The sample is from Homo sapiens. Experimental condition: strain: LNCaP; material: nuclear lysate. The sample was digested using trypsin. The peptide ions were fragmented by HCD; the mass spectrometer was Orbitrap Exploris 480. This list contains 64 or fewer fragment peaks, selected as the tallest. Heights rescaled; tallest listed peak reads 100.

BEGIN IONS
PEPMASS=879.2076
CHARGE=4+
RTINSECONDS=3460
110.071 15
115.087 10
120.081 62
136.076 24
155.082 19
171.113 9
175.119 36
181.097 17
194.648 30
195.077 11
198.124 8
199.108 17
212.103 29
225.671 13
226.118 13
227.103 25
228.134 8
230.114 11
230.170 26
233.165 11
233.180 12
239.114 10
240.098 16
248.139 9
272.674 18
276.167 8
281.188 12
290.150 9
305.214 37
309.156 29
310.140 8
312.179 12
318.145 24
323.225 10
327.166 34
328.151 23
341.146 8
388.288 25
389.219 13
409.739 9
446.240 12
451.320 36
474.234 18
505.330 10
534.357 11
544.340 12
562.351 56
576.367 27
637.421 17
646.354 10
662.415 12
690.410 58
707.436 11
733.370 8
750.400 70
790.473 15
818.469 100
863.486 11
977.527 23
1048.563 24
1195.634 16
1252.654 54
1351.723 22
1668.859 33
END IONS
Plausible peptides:
1) (ac)-SK(tmtpro)QQPTQFINPETPGYVGFANLPNQVHR: 0.99
Theoretical neutral mass: 3512.8125 Da | Precursor error: -3.2 ppm | Share of listed intensity explained: 78% | Backbone bonds with an ion: 14 of 27 | Protein: Septin-2 (SEPTIN2, Q15019) | Location: 2-29 | Precursor neutral mass: 3512.801 Da | Stretches of unproven order: S1-K2, P5-F8, I9-T13, P14-Y16, P23-V26
Ions assigned:
175.12,y1
312.18,y2
750.40,y6
863.49,y7
977.53,y8
1048.56,y9
1195.63,y10
1252.65,y11
1351.72,y12
1668.86,y15
562.35,b2
690.41,b3
818.47,b4
409.74,b4(2+)
646.35,b8(2+)
733.37,y6-NH3
544.34,b2-H2O
272.67,b2-H2O(2+)
534.36,a2
662.42,a3
790.47,a4
155.08,int(PG)
171.11,int(PT-CO)
181.10,int(PT-H2O)
198.12,int(QP-CO)
199.11,int(PT)
212.10,int(NP)
226.12,int(QP)
227.10,int(PE)
228.13,int(IN)
230.11,int(TQ)
309.16,int(QPT-H2O)
310.14,int(PET-H2O)
318.15,int(PGY)
327.17,int(QPT)
328.15,int(PET)
341.15,int(NPE)
389.22,int(QFI)
446.24,int(FANL)
474.23,int(PTQF)
110.07,immonium H
120.08,immonium F
136.08,immonium Y
305.21,tag ion